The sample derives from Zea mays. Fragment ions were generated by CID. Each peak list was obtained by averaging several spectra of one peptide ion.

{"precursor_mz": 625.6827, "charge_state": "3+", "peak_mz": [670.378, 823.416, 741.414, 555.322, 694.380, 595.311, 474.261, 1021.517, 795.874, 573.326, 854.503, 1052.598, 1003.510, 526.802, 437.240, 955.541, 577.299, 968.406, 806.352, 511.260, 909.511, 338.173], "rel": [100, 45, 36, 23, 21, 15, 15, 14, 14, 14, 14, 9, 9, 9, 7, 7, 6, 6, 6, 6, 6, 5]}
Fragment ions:
y4: 474.261
y5 +V: 573.326
y6 +P: 670.378
y7 +A: 741.414
y8 +L: 854.503
y9 +T: 955.541
y10 +P: 1052.598
y10^2+: 526.802
b3 +LSH: 338.173
b4 +V: 437.240
b6 +SA: 595.311
b7 +V: 694.380
b8 +E: 823.416
b10 +PT: 1021.517
b10^2+: 511.260
y5-18: 555.322
b6-18: 577.299
b10-18: 1003.510
Sequences that fit: {"LSHVSAVEPTLAPVAVER": "99%"}
Mods: none
Chemical formula: C83H139N23O26
Theoretical neutral mass: 1874.0262 Da
Backbone bonds with an ion: 11 of 17